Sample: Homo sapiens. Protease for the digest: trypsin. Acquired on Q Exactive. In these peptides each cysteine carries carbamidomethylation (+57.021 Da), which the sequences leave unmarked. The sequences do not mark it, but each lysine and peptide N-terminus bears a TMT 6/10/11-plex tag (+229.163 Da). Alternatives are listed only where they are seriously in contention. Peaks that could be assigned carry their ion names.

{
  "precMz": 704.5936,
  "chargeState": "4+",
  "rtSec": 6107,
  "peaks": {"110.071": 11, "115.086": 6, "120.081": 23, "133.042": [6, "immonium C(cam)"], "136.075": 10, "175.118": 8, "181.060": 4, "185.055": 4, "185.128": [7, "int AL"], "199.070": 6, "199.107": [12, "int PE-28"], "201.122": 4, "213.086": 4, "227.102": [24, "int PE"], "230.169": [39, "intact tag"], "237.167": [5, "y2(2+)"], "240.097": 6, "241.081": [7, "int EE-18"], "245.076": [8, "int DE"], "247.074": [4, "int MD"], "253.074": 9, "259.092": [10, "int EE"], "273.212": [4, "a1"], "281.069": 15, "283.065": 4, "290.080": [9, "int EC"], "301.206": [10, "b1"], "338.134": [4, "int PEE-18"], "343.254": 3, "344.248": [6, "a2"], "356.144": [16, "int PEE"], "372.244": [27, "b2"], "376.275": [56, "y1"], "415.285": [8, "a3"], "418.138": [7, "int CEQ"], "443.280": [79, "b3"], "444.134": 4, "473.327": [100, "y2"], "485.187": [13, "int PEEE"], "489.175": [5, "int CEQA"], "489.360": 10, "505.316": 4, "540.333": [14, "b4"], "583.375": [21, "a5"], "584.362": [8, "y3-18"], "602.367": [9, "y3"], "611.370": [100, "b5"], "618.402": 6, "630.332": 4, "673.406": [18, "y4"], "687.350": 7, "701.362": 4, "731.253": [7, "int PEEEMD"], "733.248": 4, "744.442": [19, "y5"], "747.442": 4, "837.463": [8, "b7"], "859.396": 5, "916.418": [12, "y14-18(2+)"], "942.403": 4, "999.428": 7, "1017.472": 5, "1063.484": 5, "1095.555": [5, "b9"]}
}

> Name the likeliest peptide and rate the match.
AAAPAPEEEMDECEQALAAEPK
Estimated confidence: 0.99